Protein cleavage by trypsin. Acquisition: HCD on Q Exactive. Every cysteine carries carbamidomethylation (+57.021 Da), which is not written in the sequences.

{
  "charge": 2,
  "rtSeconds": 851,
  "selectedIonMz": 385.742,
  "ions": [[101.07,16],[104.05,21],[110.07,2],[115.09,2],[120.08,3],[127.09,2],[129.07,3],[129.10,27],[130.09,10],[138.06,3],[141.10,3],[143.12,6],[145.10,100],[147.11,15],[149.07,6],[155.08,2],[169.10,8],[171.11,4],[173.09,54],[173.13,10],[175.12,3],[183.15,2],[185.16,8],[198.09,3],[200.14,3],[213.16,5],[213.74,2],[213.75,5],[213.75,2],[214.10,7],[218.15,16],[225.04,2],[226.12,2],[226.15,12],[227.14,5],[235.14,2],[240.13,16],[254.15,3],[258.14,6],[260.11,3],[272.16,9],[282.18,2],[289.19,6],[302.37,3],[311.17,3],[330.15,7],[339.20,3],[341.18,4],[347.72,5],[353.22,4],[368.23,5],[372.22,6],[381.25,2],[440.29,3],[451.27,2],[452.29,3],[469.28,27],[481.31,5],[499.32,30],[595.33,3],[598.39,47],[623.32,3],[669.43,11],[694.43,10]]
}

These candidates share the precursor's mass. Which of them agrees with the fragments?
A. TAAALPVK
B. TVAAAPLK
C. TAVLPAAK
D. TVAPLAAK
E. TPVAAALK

It's C: TAVLPAAK.

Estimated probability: 0.99
Explained peaks:
* 145.10 = a2
* 173.09 = b2
* 598.39 = y6
* 499.32 = y5
* 129.10 = y1-H2O
* 240.13 = internal PAA
* 218.15 = y2
* 147.11 = y1
* 669.43 = y7
* 130.09 = y1-NH3
* 272.16 = b3
* 169.10 = internal PA
* 185.16 = internal VL-CO
* 143.12 = internal AV-CO
* 289.19 = y3
* 213.16 = internal VL
* 368.23 = y4-H2O
* 353.22 = internal LPAA
* 171.11 = internal AV
* 200.14 = y2-H2O
* 141.10 = internal PA-CO
* 254.15 = b3-H2O
* 282.18 = internal LPA
* 381.25 = internal AVLP
* 155.08 = b2-H2O